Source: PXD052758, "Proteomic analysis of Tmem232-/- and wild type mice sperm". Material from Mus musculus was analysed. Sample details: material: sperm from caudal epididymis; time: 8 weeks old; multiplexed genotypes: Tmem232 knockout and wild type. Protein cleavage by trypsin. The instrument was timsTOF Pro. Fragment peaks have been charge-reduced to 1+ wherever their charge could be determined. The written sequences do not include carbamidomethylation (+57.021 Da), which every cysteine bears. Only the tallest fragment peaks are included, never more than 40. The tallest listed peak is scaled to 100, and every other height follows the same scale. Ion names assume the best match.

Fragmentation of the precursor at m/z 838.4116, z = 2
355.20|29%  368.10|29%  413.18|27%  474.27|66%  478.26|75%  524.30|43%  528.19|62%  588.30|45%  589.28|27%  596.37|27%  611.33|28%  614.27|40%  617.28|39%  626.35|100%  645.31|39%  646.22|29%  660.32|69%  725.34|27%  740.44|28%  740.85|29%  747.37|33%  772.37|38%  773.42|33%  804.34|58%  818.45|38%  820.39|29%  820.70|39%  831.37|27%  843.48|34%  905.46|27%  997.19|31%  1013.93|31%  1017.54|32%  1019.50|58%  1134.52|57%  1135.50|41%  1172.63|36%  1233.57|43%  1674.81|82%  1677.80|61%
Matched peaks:
mz,ion
474.27,y4
660.32,y6
773.42,y7
1019.50,y9
1134.52,y10
1233.57,y11
725.34,y13^2
772.37,b7
524.30,b5-H2O
Interpretation: LLDTVDDMLAN[Deamidated]DIAR (firm, 98%)
Formula: C70H118N18O27S
Theoretical neutral mass: 1674.8135 Da
Precursor error: -2.9 ppm
Matched intensity: 26%
Cleavages seen: 8 of 14
Source protein: EH domain-containing protein 1 (Ehd1, Q9WVK4)
Location: 378-392
Protein's organism: Mus musculus